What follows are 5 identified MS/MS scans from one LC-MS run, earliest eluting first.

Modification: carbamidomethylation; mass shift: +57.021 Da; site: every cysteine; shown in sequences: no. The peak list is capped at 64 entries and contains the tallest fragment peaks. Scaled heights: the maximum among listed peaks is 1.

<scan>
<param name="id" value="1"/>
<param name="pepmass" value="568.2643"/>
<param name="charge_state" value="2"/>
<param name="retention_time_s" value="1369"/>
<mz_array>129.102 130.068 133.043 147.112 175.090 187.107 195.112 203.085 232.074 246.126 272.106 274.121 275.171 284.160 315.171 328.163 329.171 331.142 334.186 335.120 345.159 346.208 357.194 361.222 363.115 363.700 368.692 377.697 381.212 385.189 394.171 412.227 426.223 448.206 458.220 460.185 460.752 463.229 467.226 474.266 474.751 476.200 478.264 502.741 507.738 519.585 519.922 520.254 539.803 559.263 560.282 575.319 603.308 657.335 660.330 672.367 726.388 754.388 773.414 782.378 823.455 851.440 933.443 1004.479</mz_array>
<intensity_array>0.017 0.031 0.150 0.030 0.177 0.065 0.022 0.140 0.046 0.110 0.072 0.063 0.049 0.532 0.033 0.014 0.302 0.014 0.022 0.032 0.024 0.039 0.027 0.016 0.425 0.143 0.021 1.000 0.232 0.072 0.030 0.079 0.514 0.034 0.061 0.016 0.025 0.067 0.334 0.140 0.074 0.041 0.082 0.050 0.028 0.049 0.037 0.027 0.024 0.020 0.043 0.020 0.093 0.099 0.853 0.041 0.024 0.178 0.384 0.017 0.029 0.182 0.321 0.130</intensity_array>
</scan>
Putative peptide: MACLGEGAAGAK
How sure: confident, 99%
Calculated monoisotopic mass: 1134.5162 Da
Intensity explained: 47%
Observed mass: 1134.514 Da
Residues whose order the peaks leave open: G7-A8, G10-A11
Peak annotations: y1 147.112, y3 275.171, y4 346.208, y6 474.266, y7 603.308, y8 660.330, y9 773.414, y10 933.443, y10++ 467.226, y11 1004.479, y11++ 502.741, b2 203.085, b3 363.115, b4 476.200, y1-H2O 129.102, y10-H2O++ 458.220, a2 175.090, a3 335.120, a4 448.206, prec-H2O++ 559.263, int. AC 232.074, int. CL-CO 246.126, int. CL 274.121, int. CLG 331.142, int. ACL 345.159, int. CLGE 460.185, immonium C(cam) 133.043

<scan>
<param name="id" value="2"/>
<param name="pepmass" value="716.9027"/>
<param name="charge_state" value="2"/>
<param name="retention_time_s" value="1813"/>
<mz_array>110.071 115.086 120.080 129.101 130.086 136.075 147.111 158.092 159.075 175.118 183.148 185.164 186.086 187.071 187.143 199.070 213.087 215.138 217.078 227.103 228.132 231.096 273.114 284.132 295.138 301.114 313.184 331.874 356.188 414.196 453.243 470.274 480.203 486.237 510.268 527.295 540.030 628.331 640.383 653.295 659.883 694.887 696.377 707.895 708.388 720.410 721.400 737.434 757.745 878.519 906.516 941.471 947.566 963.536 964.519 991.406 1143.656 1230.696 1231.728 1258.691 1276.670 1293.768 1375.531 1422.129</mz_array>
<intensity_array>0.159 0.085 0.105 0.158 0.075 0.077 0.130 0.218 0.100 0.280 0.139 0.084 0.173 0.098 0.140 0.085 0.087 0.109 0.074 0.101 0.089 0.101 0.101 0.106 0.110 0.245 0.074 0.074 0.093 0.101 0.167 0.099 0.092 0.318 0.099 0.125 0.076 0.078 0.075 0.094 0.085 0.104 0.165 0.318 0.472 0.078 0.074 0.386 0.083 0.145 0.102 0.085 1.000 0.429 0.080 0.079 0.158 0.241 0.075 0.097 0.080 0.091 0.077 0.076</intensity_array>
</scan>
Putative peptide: NASGRPLPLGPPTR
How sure: confident, 99%
Calculated monoisotopic mass: 1431.7946 Da
Intensity explained: 59%
Observed mass: 1431.791 Da
Residues whose order the peaks leave open: G4-R5, P6-L7, P11-T13
Peak annotations: y1 175.118, y4 470.274, y5 527.295, y6 640.383, y7 737.434, y9 947.566, y13++ 659.883, b2 186.086, b3 273.114, b5 486.237, b7 696.377, b9 906.516, b10 963.536, b13 1258.691, y3-NH3 356.188, y4-NH3 453.243, y5-NH3 510.268, y7-NH3 720.410, y11-NH3 1143.656, y12-NH3 1230.696, a2 158.092, a9 878.519, prec-H2O++ 707.895, prec-NH3++ 708.388, int. AS 159.075

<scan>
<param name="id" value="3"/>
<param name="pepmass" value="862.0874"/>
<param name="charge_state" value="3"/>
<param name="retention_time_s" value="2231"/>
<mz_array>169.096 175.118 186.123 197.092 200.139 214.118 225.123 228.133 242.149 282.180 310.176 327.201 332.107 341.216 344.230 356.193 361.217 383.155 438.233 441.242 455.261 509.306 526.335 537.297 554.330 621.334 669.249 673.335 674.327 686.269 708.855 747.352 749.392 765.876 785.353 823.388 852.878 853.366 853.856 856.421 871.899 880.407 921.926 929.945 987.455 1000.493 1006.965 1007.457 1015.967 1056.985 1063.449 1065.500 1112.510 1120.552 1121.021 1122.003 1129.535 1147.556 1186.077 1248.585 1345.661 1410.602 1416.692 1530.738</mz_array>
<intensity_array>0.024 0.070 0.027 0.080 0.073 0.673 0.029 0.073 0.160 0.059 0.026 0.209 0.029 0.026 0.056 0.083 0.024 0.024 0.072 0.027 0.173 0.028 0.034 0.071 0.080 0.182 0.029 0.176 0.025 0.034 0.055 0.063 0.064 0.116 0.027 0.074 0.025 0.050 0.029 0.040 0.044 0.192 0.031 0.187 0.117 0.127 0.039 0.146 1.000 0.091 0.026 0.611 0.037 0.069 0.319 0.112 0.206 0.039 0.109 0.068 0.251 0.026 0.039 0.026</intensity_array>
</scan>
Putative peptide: VNIQVGDVNDNAPTFHNQPYSVR
How sure: confident, 99%
Calculated monoisotopic mass: 2583.2466 Da
Intensity explained: 88%
Observed mass: 2583.240 Da
Residues whose order the peaks leave open: V1-N2, P13-T14, H16-N17, P19-Y20, S21-V22
Peak annotations: y1 175.118, y3 361.217, y5 621.334, y6 749.392, y8 1000.493, y9 1147.556, y11 1345.661, y11++ 673.335, y12 1416.692, y12++ 708.855, y13 1530.738, y13++ 765.876, y14++ 823.388, y15++ 880.407, y16++ 929.945, y17++ 987.455, y18++ 1015.967, y19++ 1065.500, y20++ 1129.535, y21++ 1186.077, b2 214.118, b3 327.201, b4 455.261, b5 554.330, b20++ 1112.510, y15-NH3++ 871.899, y18-H2O++ 1006.965, y18-NH3++ 1007.457, y19-NH3++ 1056.985, y20-NH3++ 1121.021, b2-NH3 197.092, b3-NH3 310.176, b4-NH3 438.233, b5-NH3 537.297, a2 186.123, a5 526.335, prec-NH3+++ 856.421, int. AP 169.096, int. NI-CO 200.139, int. NI 228.133, int. IQ 242.149, int. IQV 341.216, int. NIQ 356.193

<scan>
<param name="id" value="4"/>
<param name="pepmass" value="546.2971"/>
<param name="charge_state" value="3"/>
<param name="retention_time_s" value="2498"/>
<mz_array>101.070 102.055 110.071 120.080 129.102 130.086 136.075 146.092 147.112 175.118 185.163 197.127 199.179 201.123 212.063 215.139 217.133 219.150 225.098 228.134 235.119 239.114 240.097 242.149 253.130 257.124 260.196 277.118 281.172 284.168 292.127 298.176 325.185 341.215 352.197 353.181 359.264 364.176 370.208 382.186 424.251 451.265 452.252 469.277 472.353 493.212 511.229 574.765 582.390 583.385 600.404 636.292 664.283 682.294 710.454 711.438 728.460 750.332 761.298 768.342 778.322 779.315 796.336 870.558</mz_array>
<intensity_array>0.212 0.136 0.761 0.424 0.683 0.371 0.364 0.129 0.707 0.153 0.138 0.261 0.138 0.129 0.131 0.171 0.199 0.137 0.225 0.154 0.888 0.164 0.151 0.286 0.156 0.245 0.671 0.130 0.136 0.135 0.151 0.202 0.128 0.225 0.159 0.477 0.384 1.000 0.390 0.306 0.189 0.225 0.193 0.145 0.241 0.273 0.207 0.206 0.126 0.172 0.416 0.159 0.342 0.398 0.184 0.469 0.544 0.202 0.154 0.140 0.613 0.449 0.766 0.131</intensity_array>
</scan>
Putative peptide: HPFEGNNLQQLVLK
How sure: confident, 99%
Calculated monoisotopic mass: 1635.8733 Da
Intensity explained: 68%
Observed mass: 1635.869 Da
Residues whose order the peaks leave open: H1-P2, G5-N6
Peak annotations: y1 147.112, y2 260.196, y3 359.264, y4 472.353, y5 600.404, y6 728.460, b2 235.119, b3 382.186, b4 511.229, b6 682.294, b7 796.336, y1-H2O 129.102, y1-NH3 130.086, y5-NH3 583.385, y6-NH3 711.438, b3-H2O 364.176, b6-H2O 664.283, b7-H2O 778.322, b7-NH3 779.315, a7 768.342, int. NL 228.134, int. LQ 242.149, int. QQ 257.124, int. FE 277.118, int. QLV 341.215, int. LQQ 370.208, int. QQLV 469.277, immonium Q 101.070, immonium E 102.055, immonium H 110.071, immonium F 120.080

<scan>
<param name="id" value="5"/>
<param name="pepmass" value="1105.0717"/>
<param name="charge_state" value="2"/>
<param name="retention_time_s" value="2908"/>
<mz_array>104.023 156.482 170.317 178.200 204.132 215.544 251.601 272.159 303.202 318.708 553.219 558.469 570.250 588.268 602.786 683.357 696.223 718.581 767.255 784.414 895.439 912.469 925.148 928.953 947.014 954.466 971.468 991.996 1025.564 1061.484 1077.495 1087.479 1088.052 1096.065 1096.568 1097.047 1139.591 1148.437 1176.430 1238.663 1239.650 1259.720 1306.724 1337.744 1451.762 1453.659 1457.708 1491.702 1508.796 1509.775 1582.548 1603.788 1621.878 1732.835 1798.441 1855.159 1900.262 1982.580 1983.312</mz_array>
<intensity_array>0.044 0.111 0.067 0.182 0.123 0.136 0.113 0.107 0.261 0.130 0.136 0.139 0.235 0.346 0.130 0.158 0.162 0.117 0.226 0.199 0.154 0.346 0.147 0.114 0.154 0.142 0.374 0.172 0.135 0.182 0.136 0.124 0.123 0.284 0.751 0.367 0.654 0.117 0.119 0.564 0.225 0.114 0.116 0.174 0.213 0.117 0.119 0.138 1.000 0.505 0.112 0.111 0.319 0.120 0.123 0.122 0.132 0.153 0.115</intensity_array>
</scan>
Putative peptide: SNDTGLLGNVVNIQTGHWVGK
How sure: confident, 99%
Calculated monoisotopic mass: 2208.1287 Da
Intensity explained: 58%
Observed mass: 2208.129 Da
Residues whose order the peaks leave open: S1-D3, T4-L6, G16-W18, G20-K21
Peak annotations: y2 204.132, y3 303.202, y6 683.357, y7 784.414, y8 912.469, y9 1025.564, y10 1139.591, y11 1238.663, y12 1337.744, y13 1451.762, y14 1508.796, y15 1621.878, y18++ 947.014, b6 588.268, b10 971.468, y8-NH3 895.439, b6-H2O 570.250, b10-NH3 954.466, b15-NH3 1509.775, prec-H2O++ 1096.065, prec-NH3++ 1096.568, int. TGL 272.159

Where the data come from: Peptides were fragmented with HCD. Origin: chemical peptide synthesis.